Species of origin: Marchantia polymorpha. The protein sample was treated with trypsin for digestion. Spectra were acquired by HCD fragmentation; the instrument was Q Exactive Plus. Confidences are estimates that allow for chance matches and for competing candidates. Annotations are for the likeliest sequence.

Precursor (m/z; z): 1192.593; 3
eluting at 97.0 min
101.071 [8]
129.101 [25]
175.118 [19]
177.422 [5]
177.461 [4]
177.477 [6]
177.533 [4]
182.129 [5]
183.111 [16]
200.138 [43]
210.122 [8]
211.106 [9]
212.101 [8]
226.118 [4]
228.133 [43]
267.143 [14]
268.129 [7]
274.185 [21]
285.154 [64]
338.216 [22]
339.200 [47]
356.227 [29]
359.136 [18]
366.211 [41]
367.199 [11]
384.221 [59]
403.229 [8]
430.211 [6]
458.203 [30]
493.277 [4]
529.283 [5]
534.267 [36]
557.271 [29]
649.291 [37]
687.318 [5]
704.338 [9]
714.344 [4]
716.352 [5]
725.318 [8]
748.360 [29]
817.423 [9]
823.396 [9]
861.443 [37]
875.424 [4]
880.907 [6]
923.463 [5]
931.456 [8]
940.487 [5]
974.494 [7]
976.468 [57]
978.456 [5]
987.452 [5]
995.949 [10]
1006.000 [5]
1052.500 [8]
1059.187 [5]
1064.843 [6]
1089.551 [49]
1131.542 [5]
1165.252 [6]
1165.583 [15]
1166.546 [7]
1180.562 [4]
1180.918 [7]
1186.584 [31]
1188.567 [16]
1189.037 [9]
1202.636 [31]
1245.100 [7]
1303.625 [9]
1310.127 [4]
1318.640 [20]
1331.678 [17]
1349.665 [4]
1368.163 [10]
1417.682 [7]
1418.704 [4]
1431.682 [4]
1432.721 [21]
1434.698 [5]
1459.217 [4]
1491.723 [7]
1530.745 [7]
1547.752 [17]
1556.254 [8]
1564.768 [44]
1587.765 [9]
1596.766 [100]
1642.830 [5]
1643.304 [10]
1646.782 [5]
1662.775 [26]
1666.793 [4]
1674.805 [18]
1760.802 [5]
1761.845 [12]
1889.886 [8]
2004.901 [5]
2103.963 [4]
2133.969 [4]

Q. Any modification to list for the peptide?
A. Yes: oxidation on M7.

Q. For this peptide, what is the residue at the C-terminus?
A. Arginine, R.

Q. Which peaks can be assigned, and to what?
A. y27²⁺ = 1596.766 | b3 = 285.154 | b4 = 384.221 | y8 = 976.468 | y9 = 1089.551 | y27-CH4SO²⁺ = 1564.768 | a2 = 200.138 | b2 = 228.133 | b4-H2O = 366.211 | y7 = 861.443 | y5 = 649.291 | y4 = 534.267 | prec-H2O³⁺ = 1186.584 | y10 = 1202.636 | int VPNM(ox) = 458.203 | y6 = 748.360 | a4 = 356.227 | int PNM(ox)VV = 557.271 | y14 = 1662.775 | y12 = 1432.721 | y2 = 274.185 | y22²⁺ = 1318.640 | y1 = 175.118 | int PNM(ox) = 359.136 | y29²⁺ = 1674.805 | y13 = 1547.752 | y11 = 1331.678 | y20²⁺ = 1188.567 | b3-H2O = 267.143 | y15 = 1761.845 | b4-NH3 = 367.199 | y23²⁺ = 1368.163 | y27-H2O²⁺ = 1587.765 | int PNM(ox)VVF = 704.338 | b2-NH3 = 211.106 | y3 = 403.229 | b2-H2O = 210.122 | a1 = 101.071 | y16 = 1889.886 | int PN = 212.101 | b7-NH3 = 725.318 | y21²⁺ = 1245.100 | b3-NH3 = 268.129 | b9 = 940.487 | y19²⁺ = 1131.542 | b18-H2O²⁺ = 1006.000 | b9-NH3 = 923.463 | y18 = 2133.969 | y22-NH3²⁺ = 1310.127

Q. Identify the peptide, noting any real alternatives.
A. QVGVPNM(ox)VVFLNKEDQVDDTELLDLVDMEVR
How sure: 0.99

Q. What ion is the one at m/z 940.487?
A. The peak at m/z 940.487 is the ion b9, which here means the first 9 residues (QVGVPNMVV), charge 1+.